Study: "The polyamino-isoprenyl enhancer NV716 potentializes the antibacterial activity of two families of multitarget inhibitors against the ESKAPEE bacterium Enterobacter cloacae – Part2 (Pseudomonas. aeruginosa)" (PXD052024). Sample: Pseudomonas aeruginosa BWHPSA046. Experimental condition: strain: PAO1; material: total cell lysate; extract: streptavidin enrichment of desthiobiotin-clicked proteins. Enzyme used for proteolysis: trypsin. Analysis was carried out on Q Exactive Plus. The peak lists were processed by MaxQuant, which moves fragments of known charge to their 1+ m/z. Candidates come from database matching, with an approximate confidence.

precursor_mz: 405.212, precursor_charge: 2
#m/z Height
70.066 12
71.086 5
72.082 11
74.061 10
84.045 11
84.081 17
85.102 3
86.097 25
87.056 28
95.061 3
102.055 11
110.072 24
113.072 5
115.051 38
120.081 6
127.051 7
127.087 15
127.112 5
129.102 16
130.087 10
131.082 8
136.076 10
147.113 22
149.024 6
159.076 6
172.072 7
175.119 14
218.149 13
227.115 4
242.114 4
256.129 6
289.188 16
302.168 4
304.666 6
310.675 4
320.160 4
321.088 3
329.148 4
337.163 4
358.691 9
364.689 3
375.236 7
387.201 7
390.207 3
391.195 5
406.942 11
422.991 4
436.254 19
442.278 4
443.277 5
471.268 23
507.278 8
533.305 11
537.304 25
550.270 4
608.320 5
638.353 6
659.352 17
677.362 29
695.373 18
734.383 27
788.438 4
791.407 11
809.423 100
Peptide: GGGTTFAAK 0.99
Mods: none; Elemental formula: C35H56N10O12; Calculated monoisotopic mass: 808.4079 Da; Share of listed intensity explained: 41%; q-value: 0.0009; Taxon: Pseudomonas aeruginosa; Measured neutral mass: 808.409 Da; Order taken from the database: none
Annotation: y1 (147.11), y2 (218.15), y3 (289.19), y4 (436.25), y5 (537.30), y6 (638.35), y7 (695.37), b2 (115.05), b3 (172.07), y1-H2O (129.10), y1-NH3 (130.09), y6-H2O^2 (310.68), y7-H2O (677.36), y8-H2O (734.38), a2 (87.06), TFA internal (320.16), TFAA internal (391.20), T immonium (74.06), K-NH3 immonium (84.08), F immonium (120.08)